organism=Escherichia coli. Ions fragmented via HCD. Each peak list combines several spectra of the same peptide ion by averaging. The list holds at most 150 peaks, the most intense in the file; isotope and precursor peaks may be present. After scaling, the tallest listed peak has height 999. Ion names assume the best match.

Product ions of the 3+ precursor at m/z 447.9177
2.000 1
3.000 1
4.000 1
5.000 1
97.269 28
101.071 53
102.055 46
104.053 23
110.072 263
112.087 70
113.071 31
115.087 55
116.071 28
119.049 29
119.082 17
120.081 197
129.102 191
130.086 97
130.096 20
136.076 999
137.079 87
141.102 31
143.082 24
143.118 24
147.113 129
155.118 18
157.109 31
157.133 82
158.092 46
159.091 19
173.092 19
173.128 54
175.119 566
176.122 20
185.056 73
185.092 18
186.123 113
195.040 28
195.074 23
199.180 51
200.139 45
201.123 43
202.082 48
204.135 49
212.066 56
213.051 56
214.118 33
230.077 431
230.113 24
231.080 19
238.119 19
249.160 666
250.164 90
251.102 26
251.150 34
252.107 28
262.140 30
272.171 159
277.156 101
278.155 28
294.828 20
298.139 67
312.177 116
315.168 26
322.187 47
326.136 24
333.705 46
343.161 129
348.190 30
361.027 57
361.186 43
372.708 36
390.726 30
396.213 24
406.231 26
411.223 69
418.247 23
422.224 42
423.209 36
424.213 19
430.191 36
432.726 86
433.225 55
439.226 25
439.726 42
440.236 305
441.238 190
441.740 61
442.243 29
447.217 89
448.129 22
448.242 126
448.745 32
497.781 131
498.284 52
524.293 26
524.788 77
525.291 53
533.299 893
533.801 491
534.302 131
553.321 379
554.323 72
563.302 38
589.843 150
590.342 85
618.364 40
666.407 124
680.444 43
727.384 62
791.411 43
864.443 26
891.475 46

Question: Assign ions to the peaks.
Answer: y1 at 175.119, y3 at 361.186, y6++ at 372.708, y8++ at 497.781, y9++ at 533.299, y10++ at 589.843, b2 at 277.156, b3 at 348.190, y1-H2O at 157.109, y1-NH3 at 158.092, y6-NH3 at 727.384, y7-NH3 at 864.443, y7-NH3++ at 432.726, y9-H2O++ at 524.293, y9-NH3++ at 524.788, a2 at 249.160, internal-LH at 251.150, internal-HN at 252.107, internal-ALH at 322.187, E immonium at 102.055, H immonium at 110.072, R-NH3 immonium at 112.087, Y immonium at 136.076, Y immonium iso1 at 137.079, y1 iso1 at 176.122, a2 iso1 at 250.164, b2 iso1 at 278.155, y7-NH3++ iso1 at 433.225, y8++ iso1 at 498.284, y9-NH3++ iso1 at 525.291, y9++ iso1 at 533.801, y9++ iso2 at 534.302, y10++ iso1 at 590.342

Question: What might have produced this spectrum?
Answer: YIALHNIRGER
Probability: 99%

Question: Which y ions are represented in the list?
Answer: y1, y3, y6, y8, y9 and y10.